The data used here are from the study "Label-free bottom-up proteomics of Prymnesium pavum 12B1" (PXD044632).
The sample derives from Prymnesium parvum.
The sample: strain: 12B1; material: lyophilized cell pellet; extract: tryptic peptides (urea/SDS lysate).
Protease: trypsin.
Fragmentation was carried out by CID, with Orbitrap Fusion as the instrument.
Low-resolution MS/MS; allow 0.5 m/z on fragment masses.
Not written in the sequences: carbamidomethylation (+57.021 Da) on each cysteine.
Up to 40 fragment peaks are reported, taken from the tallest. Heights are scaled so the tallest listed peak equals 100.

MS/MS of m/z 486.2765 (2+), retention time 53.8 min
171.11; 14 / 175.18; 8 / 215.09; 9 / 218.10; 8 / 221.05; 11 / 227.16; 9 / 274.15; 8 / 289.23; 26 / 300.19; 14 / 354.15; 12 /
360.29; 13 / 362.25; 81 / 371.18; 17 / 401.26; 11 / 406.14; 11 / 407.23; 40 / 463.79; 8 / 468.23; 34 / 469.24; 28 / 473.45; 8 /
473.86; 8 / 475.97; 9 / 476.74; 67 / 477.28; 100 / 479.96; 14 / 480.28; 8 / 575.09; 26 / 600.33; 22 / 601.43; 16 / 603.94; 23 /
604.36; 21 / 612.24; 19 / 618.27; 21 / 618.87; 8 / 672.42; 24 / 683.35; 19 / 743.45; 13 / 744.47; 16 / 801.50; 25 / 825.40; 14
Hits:
1. GLEAQLAAAK (high)
Molecular formula: C42H74N12O14
Monoisotopic mass: 970.5447 Da
Precursor error: -6.5 ppm
Matched intensity: 39%
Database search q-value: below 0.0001
From protein: Uncharacterized protein (AB1Y20_015530, A0AB34K129)
Residues: 274-283
Order taken from the database: G1-L2
Fragment matches:
218.10 → y2
289.23 → y3
360.29 → y4
473.45 → y5
601.43 → y6
672.42 → y7
801.50 → y8
401.26 → y8++
171.11 → b2
300.19 → b3
371.18 → b4
612.24 → b6
683.35 → b7
825.40 → b9
477.28 → prec-H2O++